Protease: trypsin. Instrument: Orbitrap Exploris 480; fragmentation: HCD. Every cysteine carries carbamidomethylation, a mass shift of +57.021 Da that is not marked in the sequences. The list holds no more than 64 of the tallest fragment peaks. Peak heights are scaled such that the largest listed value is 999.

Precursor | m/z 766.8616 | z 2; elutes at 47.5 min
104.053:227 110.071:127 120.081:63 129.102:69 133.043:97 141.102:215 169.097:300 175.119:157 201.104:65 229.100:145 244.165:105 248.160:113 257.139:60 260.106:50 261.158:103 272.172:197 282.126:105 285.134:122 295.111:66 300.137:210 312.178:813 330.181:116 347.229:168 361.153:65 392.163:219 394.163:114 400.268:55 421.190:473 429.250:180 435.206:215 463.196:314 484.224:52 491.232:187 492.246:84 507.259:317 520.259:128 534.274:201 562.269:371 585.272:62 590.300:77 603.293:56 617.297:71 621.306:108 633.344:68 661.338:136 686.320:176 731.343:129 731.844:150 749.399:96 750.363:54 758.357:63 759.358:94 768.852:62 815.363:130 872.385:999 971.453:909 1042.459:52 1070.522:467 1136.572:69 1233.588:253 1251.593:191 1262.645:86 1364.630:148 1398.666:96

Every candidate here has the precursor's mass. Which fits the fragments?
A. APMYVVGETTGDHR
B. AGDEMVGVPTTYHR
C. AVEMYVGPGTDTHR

A, sequence APMYVVGETTGDHR.

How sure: 0.99
Annotated peaks:
104.05: imm. M
110.07: imm. H
141.10: a2
169.10: b2
175.12: y1
201.10: internal-PM-28
229.10: internal-PM
282.13: b3-18
295.11: internal-MY
300.14: b3
312.18: y2
392.16: internal-PMY
435.21: a4
463.20: b4
484.22: y4
491.23: internal-PMYV
534.27: a5
562.27: b5
585.27: y5
590.30: internal-PMYVV
617.30: y11^2+
633.34: a6
661.34: b6
686.32: y6
731.34: y13^2+
731.84: y13^2+ 13C
815.36: y7
872.39: y8
971.45: y9
1070.52: y10
1233.59: y11
1364.63: y12